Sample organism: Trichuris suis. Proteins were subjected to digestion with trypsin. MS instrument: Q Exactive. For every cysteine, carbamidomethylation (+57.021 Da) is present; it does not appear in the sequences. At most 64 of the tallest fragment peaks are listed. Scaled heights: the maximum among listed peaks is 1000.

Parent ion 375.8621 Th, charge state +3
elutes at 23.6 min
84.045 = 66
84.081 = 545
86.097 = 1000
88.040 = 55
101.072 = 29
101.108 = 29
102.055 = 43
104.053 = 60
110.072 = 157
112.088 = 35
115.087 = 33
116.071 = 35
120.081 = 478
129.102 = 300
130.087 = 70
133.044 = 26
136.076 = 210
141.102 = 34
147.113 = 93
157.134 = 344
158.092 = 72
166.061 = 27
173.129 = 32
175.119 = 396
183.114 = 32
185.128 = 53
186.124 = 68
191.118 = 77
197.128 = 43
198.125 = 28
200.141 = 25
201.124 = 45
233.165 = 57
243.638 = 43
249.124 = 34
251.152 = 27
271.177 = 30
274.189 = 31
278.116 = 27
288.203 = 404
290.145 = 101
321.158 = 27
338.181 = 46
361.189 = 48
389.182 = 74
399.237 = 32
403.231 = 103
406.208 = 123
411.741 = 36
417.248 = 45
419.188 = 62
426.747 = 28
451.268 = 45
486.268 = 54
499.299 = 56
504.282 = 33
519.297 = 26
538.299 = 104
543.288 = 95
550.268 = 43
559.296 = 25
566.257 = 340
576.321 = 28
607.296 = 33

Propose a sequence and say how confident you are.
1) KYNLGM(ox)DLR (99%)

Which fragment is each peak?
K-NH3 immonium (84.081) | L/I immonium (86.097) | D immonium (88.040) | a1 (101.108) | M immonium (104.053) | R-NH3 immonium (112.088) | Y immonium (136.076) | y1-NH3 (158.092) | y1 (175.119) | y2-NH3 (271.177) | y2 (288.203) | b3-NH3 (389.182) | y3 (403.231) | b3 (406.208) | y4-CH4SO (486.268) | b4 (519.297) | y5-CH4SO (543.288) | y4 (550.268) | b5-NH3 (559.296) | b5 (576.321) | y5 (607.296)

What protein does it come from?
Glutamate dehydrogenase (M514_20725, A0A085NCA9), residues 424 to 432; number of other genes with the same peptide: 1.

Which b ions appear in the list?
b3, b4 and b5.